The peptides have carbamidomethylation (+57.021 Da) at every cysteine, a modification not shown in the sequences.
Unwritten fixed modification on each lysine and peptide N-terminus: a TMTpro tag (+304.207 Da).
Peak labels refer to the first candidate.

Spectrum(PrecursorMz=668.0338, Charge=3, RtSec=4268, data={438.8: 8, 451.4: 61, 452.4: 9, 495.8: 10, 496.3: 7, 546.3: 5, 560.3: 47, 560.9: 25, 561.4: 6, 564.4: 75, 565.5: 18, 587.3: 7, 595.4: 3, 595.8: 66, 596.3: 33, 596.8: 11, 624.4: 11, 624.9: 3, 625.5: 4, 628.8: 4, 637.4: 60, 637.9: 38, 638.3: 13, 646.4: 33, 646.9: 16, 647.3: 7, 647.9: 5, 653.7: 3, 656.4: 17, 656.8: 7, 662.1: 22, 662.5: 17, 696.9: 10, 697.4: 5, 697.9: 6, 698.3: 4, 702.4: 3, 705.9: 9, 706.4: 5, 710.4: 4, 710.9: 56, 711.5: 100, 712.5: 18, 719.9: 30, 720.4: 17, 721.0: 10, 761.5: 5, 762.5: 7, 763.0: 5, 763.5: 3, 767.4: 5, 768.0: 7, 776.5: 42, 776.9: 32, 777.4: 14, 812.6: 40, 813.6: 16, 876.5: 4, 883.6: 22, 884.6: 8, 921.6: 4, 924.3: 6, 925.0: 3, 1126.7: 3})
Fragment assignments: {"y3": 711.5, "y2": 564.4, "b8++": 595.8, "y1": 451.4, "b9-H2O++": 637.4, "b10-H2O++": 710.9, "b7++": 560.3, "b11++": 776.5, "y4": 812.6, "b9++": 646.4, "b10++": 719.9, "y5": 883.6, "p-H2O+++": 662.1, "y3 M+1": 712.5, "y2 M+1": 565.5, "y4 M+1": 813.6, "b3": 624.4, "b6++": 495.8, "y1 M+1": 452.4, "b5++": 438.8, "y5 M+1": 884.6, "b4": 761.5, "b5": 876.5, "y7": 1126.7}
Rank 1: TAFHDNEATFLK
Estimated probability: 0.99
Molecular formula: C79[13C]14H142N18[15N]4O26; Cleavages seen: 9 of 11; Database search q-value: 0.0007; Precursor neutral mass: 2001.080 Da; Cleavage: one end was not made by the enzyme

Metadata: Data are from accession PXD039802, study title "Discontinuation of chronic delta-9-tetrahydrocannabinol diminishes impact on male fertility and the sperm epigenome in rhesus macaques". The sample material stems from Macaca mulatta. Sample details: run type: fraction series; material: seminal fluid; mixed conditions: pre-THC, moderate THC, heavy THC and post-discontinuation samples plus pooled reference. The peptides come from proteins digested with trypsin. Mass spectrometer used: Orbitrap Fusion. Low-resolution MS/MS; allow 0.5 m/z on fragment masses.